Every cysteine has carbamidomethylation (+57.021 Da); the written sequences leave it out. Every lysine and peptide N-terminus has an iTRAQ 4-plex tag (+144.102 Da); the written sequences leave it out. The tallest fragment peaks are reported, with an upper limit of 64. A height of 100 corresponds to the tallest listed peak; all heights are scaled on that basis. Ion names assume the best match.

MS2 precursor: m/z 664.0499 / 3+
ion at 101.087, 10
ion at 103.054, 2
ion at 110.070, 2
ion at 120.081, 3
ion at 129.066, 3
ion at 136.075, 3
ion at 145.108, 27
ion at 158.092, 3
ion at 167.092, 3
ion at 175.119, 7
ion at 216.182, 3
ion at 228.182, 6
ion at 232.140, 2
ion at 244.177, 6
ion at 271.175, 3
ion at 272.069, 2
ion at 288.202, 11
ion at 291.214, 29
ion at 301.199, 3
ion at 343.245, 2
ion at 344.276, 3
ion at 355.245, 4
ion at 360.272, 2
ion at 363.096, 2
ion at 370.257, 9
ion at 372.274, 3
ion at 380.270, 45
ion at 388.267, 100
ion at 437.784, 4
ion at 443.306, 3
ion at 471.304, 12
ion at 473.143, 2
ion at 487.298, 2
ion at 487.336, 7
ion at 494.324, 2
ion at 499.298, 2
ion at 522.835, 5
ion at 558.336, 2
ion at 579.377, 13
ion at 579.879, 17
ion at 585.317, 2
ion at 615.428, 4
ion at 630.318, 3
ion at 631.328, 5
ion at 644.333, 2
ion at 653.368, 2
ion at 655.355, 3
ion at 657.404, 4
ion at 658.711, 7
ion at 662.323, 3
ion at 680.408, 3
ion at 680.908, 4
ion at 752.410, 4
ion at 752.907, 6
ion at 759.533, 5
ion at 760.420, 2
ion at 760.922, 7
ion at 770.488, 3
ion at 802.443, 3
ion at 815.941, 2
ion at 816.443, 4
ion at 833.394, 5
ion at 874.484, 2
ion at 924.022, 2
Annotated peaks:
388.267,y2
380.270,y4(2+)
291.214,y1
145.108,whole tag
579.879,y8(2+)+i
579.377,y8(2+)
471.304,b3
370.257,y2-18
487.336,y3
244.177,b1
752.907,b11(2+)+i
759.533,y4
522.835,y7(2+)
833.394,b6
631.328,b4
752.410,b11(2+)
437.784,y5(2+)
680.908,y10(2+)+i
816.443,y12-17(2+)+i
680.408,y10(2+)
216.182,a1
443.306,a3
372.274,int(KV)
344.276,int(KV-28)
343.245,b2
494.324,y6(2+)
815.941,y12-17(2+)
363.096,int(CSD)
487.298,int(DKV)
760.420,y11(2+)
558.336,int(GLDK)
Shortlist: {"VVQCSDLGLDKVPK": "confident"}
Theoretical neutral mass: 1989.1294 Da | Error: -0.8 ppm | Intensity explained: 74% | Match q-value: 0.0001 | Organism: Homo sapiens

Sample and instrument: The sample derives from Homo sapiens. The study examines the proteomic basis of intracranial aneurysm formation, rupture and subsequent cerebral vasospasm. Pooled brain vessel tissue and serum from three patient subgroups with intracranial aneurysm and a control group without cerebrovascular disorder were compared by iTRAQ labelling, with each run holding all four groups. Pooled tissue disrupted in liquid nitrogen, lysed in 0.5% SDS/100 mM TEAB, BCA assay; serum pooled and depleted with MARS-14 column; iTRAQ labelling; LC-MS/MS on LTQ Orbitrap. Conditions of this sample: material: brain vessel tissue; groups in itraq mix: control and three intracranial aneurysm subgroups (pooled). Digested with trypsin. Which instrument and fragmentation? LTQ Orbitrap and HCD.